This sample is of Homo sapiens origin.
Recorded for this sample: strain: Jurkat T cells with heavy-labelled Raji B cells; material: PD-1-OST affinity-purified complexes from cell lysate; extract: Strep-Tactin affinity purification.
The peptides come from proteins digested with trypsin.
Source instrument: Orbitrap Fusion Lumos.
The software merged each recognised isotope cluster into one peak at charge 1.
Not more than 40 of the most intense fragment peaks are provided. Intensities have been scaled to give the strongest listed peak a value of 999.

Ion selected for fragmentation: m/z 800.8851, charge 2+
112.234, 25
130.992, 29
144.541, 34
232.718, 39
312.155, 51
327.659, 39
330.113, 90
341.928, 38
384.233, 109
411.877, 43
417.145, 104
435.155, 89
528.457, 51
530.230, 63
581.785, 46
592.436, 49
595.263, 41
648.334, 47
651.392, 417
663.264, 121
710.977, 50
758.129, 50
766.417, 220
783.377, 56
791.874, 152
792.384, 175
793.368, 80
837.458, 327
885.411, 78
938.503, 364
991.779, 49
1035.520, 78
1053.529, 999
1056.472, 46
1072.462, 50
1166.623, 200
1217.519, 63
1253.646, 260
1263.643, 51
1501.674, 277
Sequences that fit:
- MSESLDTADPAVTGAK(+8.01) (99%)
Mods: a heavy SILAC label on K16
Molecular formula: C59[13C]6H109N15[15N]2O27S
Calculated mass: 1599.7542 Da
Share of listed intensity explained: 70%
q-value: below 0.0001
Assigned peaks:
b3-H2O+	330.11
y4+	384.23
b4-H2O+	417.15
b4+	435.16
b5-H2O+	530.23
y7+	651.39
b6+	663.26
y8+	766.42
precursor-H2O++	791.87
y9+	837.46
y10+	938.50
y11-H2O+	1035.52
y11+	1053.53
y12+	1166.62
y13+	1253.65